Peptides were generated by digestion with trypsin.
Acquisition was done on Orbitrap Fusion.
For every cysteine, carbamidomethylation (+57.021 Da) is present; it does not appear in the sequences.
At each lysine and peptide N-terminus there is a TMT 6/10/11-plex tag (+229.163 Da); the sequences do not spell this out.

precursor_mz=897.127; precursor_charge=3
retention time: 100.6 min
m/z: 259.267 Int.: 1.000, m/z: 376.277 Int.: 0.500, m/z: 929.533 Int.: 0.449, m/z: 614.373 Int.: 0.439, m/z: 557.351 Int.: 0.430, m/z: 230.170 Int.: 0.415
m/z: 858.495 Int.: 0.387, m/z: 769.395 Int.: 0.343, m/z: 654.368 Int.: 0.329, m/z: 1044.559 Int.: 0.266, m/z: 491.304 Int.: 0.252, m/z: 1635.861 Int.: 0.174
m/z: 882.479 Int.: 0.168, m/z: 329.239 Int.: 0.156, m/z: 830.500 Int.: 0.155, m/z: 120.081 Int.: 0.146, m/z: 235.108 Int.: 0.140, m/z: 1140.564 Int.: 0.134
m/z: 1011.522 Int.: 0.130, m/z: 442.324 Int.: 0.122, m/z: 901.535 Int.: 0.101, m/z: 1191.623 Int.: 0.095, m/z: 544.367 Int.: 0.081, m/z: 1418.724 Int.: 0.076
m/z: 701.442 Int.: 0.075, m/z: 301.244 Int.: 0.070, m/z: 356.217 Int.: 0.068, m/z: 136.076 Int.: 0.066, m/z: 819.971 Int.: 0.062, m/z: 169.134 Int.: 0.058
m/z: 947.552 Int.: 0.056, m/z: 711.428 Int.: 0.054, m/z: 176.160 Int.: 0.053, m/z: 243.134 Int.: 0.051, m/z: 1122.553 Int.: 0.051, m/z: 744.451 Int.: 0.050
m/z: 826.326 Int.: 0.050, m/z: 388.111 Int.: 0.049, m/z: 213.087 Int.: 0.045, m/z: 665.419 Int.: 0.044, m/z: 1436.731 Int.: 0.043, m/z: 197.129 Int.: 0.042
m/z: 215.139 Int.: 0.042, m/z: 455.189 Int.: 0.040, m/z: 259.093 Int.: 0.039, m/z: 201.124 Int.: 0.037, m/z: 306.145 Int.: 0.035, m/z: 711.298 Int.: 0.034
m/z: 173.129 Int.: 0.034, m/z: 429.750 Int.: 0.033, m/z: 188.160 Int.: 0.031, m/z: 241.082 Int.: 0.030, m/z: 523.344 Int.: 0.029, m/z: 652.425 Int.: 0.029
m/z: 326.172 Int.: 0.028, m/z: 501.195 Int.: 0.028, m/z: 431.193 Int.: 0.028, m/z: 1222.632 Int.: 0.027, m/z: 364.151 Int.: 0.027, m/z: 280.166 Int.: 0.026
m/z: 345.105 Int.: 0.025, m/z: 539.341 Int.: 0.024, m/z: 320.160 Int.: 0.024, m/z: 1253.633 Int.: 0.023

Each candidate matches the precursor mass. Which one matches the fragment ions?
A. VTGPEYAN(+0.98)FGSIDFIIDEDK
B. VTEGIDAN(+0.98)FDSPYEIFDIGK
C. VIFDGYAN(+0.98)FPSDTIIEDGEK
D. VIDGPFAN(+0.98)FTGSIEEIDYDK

Option: D; peptide: VIDGPFAN(+0.98)FTGSIEEIDYDK. Matched b and y fragment ions: 3 for A, 2 for B, 3 for C and 17 for D.

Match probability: 99%
Identified fragments:
mz,ion
376.277,y1
929.533,b7
614.373,b4
557.351,b3
230.170,tag ion
858.495,b6
769.395,y4
654.368,y3
1044.559,b8
491.304,y2
882.479,y5
329.239,b1
830.500,a6
120.081,immonium F
1140.564,y7
1011.522,y6
442.324,b2
901.535,a7
1191.623,b9
1418.724,b12-H2O
301.244,a1
136.076,immonium Y
711.428,b5
243.134,internal-IE
1122.553,y7-H2O
1436.731,b12
215.139,internal-IE-CO
259.093,internal-EE
201.124,internal-SI
306.145,internal-FTG
173.129,internal-SI-CO
241.082,internal-EE-H2O
431.193,internal-PFAN(+0.98)
364.151,internal-N(+0.98)FT
539.341,b3-H2O